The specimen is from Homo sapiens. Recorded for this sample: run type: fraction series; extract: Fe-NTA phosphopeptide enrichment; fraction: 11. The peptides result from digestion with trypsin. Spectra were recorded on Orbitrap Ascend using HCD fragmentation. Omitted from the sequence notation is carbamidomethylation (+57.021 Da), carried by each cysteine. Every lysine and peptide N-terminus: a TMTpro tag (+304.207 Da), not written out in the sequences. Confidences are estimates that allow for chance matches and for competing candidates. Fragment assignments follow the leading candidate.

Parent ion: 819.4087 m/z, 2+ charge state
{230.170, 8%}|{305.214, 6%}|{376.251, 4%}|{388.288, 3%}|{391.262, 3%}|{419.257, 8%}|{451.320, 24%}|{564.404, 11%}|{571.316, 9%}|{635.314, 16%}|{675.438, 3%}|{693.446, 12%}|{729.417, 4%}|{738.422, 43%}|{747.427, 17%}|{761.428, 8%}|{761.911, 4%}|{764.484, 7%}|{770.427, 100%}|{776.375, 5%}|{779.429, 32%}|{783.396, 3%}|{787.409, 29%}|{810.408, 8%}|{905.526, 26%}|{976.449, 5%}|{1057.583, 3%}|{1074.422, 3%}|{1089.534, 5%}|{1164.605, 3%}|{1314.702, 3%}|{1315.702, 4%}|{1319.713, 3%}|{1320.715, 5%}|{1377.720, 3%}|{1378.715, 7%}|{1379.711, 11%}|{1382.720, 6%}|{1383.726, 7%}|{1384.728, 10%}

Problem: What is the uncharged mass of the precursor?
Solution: The expression (m/z − 1.00728) × 2 evaluates to 1636.803 Da.

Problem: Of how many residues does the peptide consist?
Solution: Its length is 8 residues.

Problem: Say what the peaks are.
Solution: 451.320 is y1; 564.404 is y2; 693.446 is y3; 905.526 is y5; 419.257 is b1; 1074.422 is b6; 675.438 is y3-H2O; 635.314 is b3-H3PO4; 391.262 is a1; 770.427 is precursor-H3PO4(2+); 787.409 is precursor-CH4SO(2+); 810.408 is precursor-H2O(2+); 305.214 is tag ion

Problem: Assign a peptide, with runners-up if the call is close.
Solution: NM(+15.99)S(+79.97)PDEIK (confidence 99%)